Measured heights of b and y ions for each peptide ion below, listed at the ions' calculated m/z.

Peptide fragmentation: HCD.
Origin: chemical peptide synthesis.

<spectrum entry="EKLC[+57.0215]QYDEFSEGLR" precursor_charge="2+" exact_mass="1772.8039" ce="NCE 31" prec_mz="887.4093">
<mz>175.119 258.145 345.224 371.229 474.267 531.260 561.299 659.318 708.367 822.888 837.410 937.408 952.437 1115.500 1243.559 1403.590 1516.674</mz>
<intensity>21 20 31 54 11 12 24 7 33 36 45 9 61 92 58 100 69</intensity>
<ion>"y1" "b2" "y3" "b3" "y4" "b4" "y5" "b5" "y6" "y13 2+" "y7" "b7" "y8" "y9" "y10" "y11" "y12"</ion>
</spectrum>

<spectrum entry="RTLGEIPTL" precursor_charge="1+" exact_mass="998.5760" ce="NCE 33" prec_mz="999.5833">
<mz>258.156 330.202 428.262 443.286 557.304 670.388 868.489</mz>
<intensity>6 39 8 9 100 35 16</intensity>
<ion>"b2" "y3" "b4" "y4" "b5" "b6" "b8"</ion>
</spectrum>

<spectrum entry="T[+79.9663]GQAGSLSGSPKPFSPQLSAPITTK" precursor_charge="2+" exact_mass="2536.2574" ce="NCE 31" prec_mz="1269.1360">
<mz>147.113 248.160 349.208 559.345 630.382 717.414 830.498 922.002 1022.060 1050.570 1055.609 1086.089 1142.642 1178.629 1386.763 1611.911 1698.943</mz>
<intensity>7 8 31 100 17 26 9 7 7 14 30 23 15 16 46 24 6</intensity>
<ion>"y1" "y2" "y3" "y5" "y6" "y7" "y8" "y18 2+" "y20 2+" "y21 2+" "y10" "y22 2+" "y11" "y24 2+" "y13" "y15" "y16"</ion>
</spectrum>

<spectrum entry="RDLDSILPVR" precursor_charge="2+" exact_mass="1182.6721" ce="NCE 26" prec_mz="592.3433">
<mz>175.119 272.135 371.240 455.753 484.324 500.246 597.408 684.440 700.362 799.467 813.446 912.551 1009.568 1027.578</mz>
<intensity>38 9 23 2 13 90 9 100 6 5 33 11 31 8</intensity>
<ion>"y1" "b2" "y3" "b8 2+" "y4" "b4" "y5" "y6" "b6" "y7" "b7" "y8" "b9" "y9"</ion>
</spectrum>

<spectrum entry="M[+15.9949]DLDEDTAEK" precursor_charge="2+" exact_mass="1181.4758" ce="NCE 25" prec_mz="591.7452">
<mz>147.113 263.070 276.155 347.193 376.154 448.240 460.714 491.181 563.267 620.223 692.310 735.250 807.337 836.298 907.335 920.421 1035.448</mz>
<intensity>11 51 6 7 43 13 3 11 19 4 30 5 100 2 1 59 23</intensity>
<ion>"y1" "b2" "y2" "y3" "b3" "y4" "y8 2+" "b4" "y5" "b5" "y6" "b6" "y7" "b7" "b8" "y8" "y9"</ion>
</spectrum>

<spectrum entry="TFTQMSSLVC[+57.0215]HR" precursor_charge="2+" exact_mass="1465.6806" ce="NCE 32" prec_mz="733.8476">
<mz>175.119 249.123 312.178 350.171 472.209 478.230 495.236 571.277 609.270 609.790 646.792 683.324 684.361 771.393 858.425 989.466 1117.524 1218.572 1292.576</mz>
<intensity>19 42 11 9 34 5 5 26 3 21 2 5 17 42 100 82 32 39 2</intensity>
<ion>"y1" "b2" "y2" "b3" "y3" "b4" "y8 2+" "y4" "b5" "y10 2+" "b11 2+" "y11 2+" "y5" "y6" "y7" "y8" "y9" "y10" "b11"</ion>
</spectrum>

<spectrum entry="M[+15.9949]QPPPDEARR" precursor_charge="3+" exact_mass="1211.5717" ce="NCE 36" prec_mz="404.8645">
<mz>175.119 201.632 266.154 276.101 323.667 331.220 372.193 402.257 420.720 469.246 531.300 646.327 743.379 840.432</mz>
<intensity>50 17 38 7 8 2 69 4 100 15 8 6 23 7</intensity>
<ion>"y1" "y3 2+" "y4 2+" "b2" "y5 2+" "y2" "y6 2+" "y3" "y7 2+" "y8 2+" "y4" "y5" "y6" "y7"</ion>
</spectrum>

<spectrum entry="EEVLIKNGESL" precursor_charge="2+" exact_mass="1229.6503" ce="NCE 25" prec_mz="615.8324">
<mz>132.102 219.134 259.092 358.161 405.198 437.256 471.245 486.790 506.769 519.241 550.285 584.329 647.336 760.420 826.467 873.504 972.572 1012.531 1099.563</mz>
<intensity>16 47 59 41 1 6 26 7 2 6 2 11 100 90 2 72 40 18 5</intensity>
<ion>"y1" "y2" "b2" "b3" "y4" "y8 2+" "b4" "y9 2+" "b9 2+" "y5" "b10 2+" "b5" "y6" "y7" "b7" "y8" "y9" "b9" "b10"</ion>
</spectrum>

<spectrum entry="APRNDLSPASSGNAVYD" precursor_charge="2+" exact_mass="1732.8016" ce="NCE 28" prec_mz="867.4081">
<mz>169.097 297.108 325.198 396.177 461.741 467.214 505.257 548.773 554.268 577.283 634.305 638.278 667.352 669.823 719.358 725.310 754.384 800.889 812.342 851.437 922.474 980.432 1009.506 1067.464 1096.538 1153.560 1267.603 1338.640 1437.708</mz>
<intensity>1 28 1 4 1 1 2 2 7 3 30 1 14 100 38 1 42 10 2 3 14 14 9 3 6 3 5 11 13</intensity>
<ion>"b2" "y2" "b3" "y3" "b9 2+" "y4" "b10 2+" "b11 2+" "b5" "b12 2+" "b13 2+" "y6" "b6" "b14 2+" "b15 2+" "y7" "b7" "b16 2+" "y8" "b8" "b9" "y10" "b10" "y11" "b11" "b12" "b13" "b14" "b15"</ion>
</spectrum>

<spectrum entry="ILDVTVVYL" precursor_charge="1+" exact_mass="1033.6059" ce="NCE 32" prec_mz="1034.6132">
<mz>227.175 295.165 342.202 394.234 441.271 542.318 641.387 740.455</mz>
<intensity>20 21 100 2 40 42 41 10</intensity>
<ion>"b2" "y2" "b3" "y3" "b4" "b5" "b6" "b7"</ion>
</spectrum>